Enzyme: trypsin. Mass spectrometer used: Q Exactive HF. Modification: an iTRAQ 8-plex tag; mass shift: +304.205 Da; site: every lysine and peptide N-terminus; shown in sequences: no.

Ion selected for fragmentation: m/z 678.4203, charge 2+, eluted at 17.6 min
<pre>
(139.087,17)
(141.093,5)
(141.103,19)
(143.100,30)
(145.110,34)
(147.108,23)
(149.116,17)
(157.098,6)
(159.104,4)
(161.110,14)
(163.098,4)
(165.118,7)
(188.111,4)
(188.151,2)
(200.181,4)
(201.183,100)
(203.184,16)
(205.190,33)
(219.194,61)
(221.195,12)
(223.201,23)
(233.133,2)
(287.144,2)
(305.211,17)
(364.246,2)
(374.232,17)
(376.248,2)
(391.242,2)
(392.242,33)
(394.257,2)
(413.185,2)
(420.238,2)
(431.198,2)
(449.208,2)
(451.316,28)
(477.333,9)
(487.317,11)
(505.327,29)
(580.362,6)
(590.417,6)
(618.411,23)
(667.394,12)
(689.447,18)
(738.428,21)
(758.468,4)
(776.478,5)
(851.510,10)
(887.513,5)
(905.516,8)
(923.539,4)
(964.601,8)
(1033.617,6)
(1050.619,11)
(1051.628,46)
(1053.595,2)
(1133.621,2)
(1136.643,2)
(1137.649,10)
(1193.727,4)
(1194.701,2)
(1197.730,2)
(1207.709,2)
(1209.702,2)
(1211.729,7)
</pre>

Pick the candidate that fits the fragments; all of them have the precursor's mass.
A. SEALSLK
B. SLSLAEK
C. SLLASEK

Select C (SLLASEK).

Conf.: near certain
Peak assignments: 392.242 b1, 505.327 b2, 451.316 y1, 618.411 b3, 738.428 y4, 689.447 b4, 305.211 intact tag, 667.394 y3, 487.317 b2-H2O, 851.510 y5, 477.333 a2, 905.516 b6, 964.601 y6, 590.417 a3, 580.362 y2, 776.478 b5, 887.513 b6-H2O, 758.468 b5-H2O, 364.246 a1